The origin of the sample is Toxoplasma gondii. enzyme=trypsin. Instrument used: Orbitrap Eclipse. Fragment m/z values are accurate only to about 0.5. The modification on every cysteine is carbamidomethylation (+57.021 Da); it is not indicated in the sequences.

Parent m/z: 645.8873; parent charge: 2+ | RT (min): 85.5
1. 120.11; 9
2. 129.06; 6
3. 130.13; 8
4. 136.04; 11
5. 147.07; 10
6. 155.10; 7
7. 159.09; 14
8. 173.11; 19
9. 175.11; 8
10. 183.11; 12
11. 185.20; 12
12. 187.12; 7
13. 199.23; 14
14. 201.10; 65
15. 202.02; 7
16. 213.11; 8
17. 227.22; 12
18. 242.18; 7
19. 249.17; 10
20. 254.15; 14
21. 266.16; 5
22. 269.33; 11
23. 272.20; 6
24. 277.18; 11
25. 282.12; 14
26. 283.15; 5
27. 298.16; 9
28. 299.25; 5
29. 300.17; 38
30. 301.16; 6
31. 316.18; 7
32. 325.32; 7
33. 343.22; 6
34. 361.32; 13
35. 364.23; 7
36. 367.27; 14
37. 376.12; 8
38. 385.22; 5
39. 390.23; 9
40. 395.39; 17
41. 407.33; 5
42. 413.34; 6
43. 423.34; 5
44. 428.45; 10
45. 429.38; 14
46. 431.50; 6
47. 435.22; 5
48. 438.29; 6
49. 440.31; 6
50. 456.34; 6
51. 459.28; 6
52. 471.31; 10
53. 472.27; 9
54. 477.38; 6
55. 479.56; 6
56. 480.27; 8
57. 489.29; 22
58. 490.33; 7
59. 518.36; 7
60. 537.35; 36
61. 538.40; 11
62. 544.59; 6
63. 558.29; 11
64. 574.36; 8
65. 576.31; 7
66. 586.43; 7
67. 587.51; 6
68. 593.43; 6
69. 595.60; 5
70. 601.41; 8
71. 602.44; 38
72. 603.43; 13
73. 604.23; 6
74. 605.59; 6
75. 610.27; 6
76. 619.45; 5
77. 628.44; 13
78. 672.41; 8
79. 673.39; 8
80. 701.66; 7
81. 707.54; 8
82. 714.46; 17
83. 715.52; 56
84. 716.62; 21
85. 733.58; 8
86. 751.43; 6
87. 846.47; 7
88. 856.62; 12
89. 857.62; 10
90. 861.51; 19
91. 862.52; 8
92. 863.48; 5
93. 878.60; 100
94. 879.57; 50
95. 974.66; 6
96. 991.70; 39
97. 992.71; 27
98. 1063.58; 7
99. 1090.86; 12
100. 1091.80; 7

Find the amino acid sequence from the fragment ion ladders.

Precursor: m/z 645.8873; charge: 2+; neutral mass: 1289.760 Da.

y series, reading in from the C-terminus, initial value water plus a proton (19.018):
y1 147.07: +128.05 = K/Q
y3 361.32: +214.25 = tentatively D + V, or L/I + T, order unknown
y4 489.29: +127.97 = K/Q
y5 602.44: +113.15 = L/I
y6 715.52: +113.08 = L/I
y7 878.60: +163.08 = Y
y8 991.70: +113.10 = L/I
y9 1090.86: +99.16 = V
Intact peptide (MH+) less the final y ion: 199.91 = tentatively A + E, or L/I + S, or T + V, order unknown

b series (read from the N-terminus; start 1.007, a proton):
b2 201.10: +200.09 = tentatively A + E, or L/I + S, or T + V, order unknown
b3 300.17: +99.07 = V
b4 413.34: +113.17 = L/I
b5 576.31: +162.97 = Y

These steps get as far as <200.09>VLYLL(K/Q)<214.25>(K/Q), leaving the gaps open. L stands for leucine or isoleucine, which have the same mass.

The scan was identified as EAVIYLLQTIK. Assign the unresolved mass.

200.09: EA, 200.080 by calculation
214.25: TI, 214.132 by calculation
Total: 1289.759 Da calculated, 1289.760 Da from the precursor.

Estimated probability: 99%
Peak assignments:
y(1) 147.07
y(3) 361.32
y(4) 489.29
y(5) 602.44
y(6) 715.52
y(7) 878.60
y(8) 991.70
y(9) 1090.86
b(2) 201.10
b(3) 300.17
b(4) 413.34
b(5) 576.31
y(1)-H2O 129.06
y(1)-NH3 130.13
y(2)-H2O 242.18
y(3)-H2O 343.22
y(4)-H2O 471.31
y(7)-NH3 861.51
y(8)-NH3 974.66
b(2)-H2O 183.11
b(3)-H2O 282.12
b(5)-H2O 558.29
a(2) 173.11
a(3) 272.20
a(4) 385.22
immonium Y 136.04
y(4) 13C 490.33
y(5) 13C 603.43
y(6) 13C 716.62
y(7)-NH3 13C 862.52
y(7) 13C 879.57
y(8) 13C 992.71
y(9) 13C 1091.80